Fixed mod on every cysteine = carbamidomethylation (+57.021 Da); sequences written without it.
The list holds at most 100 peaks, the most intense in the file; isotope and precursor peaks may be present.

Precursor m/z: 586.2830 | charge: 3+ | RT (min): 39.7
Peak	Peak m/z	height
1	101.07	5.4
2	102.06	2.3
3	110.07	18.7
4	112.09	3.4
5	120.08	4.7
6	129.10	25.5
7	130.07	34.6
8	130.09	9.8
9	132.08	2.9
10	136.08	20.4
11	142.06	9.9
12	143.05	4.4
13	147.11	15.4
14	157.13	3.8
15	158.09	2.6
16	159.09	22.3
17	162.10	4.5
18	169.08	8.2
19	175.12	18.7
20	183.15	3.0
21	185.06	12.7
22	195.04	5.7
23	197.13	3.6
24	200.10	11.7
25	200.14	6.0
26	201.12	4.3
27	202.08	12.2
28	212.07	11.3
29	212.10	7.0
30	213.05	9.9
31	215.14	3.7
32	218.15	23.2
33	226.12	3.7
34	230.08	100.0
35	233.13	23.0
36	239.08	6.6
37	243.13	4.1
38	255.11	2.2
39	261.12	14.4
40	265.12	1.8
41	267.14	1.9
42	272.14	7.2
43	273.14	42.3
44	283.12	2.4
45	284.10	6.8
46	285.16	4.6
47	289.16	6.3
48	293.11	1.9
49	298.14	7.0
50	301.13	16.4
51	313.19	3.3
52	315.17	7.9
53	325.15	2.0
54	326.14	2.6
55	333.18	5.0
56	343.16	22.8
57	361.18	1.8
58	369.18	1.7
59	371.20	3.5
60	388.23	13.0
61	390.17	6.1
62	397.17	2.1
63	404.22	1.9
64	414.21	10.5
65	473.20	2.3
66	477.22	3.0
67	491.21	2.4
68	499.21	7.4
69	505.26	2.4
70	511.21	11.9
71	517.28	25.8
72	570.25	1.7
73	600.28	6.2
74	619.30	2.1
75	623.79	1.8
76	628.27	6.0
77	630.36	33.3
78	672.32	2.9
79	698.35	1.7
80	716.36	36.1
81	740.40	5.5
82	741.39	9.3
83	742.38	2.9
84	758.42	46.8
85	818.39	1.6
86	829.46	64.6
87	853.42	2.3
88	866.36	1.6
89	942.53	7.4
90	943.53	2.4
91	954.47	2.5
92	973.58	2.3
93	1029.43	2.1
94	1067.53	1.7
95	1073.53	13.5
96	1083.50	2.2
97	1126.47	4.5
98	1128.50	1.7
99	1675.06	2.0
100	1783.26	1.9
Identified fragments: 147.11 is y1; 218.15 is y2; 333.18 is y3; 404.22 is y4; 505.26 is y5; 619.30 is y6; 716.36 is y7; 853.42 is y8; 954.47 is y9; 1083.50 is y10; 623.79 is y11(2+); 672.32 is y12(2+); 301.13 is b2; 414.21 is b3; 129.10 is y1-H2O; 130.09 is y1-NH3; 200.14 is y2-H2O; 201.12 is y2-NH3; 315.17 is y3-H2O; 698.35 is y7-H2O; 283.12 is b2-H2O; 284.10 is b2-NH3; 273.14 is a2; 390.17 is int PYE; 628.27 is int PYETH; 102.06 is immonium E; 110.07 is immonium H; 136.08 is immonium Y; 159.09 is immonium W
Potential peptides:
1. NWLPYETHPNTADAK (confident, 99%)
Molecular formula: C79H113N21O25
Calculated monoisotopic mass: 1755.8216 Da
Error: +3.1 ppm
Share of listed intensity explained: 31%
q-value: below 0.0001
Source protein: YARHG domain-containing protein (HMPREF9195_00975, A0AA87NMF1)
Protein positions: 195-209
Likely also present: DNLAQIEVNR (2+), giving 175.12 is y1; 230.08 is b2; 289.16 is y2; 343.16 is b3; 388.23 is y3; 517.28 is y4; 630.36 is y5; 758.42 is y6; 829.46 is y7; 942.53 is y8

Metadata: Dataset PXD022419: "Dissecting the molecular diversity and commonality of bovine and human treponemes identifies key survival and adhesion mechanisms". Sample details: material: cell pellet. For digestion, trypsin was used. What were the spectra measured on? Q Exactive.